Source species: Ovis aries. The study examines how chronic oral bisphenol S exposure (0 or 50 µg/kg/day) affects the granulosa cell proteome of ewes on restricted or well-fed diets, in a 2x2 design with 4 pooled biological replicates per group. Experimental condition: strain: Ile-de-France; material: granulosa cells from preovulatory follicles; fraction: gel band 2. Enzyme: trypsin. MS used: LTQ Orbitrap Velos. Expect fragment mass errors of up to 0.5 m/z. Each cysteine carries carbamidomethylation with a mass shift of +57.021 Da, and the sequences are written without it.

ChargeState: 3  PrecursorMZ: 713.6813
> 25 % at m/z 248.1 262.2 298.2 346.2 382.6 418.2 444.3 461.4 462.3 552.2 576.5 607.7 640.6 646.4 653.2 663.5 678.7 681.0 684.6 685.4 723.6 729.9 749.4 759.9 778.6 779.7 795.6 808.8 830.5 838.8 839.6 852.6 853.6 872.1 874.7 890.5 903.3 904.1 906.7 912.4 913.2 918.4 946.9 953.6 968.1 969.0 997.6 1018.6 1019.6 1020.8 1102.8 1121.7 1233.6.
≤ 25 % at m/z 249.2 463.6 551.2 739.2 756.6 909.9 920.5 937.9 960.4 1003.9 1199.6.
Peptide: no confident match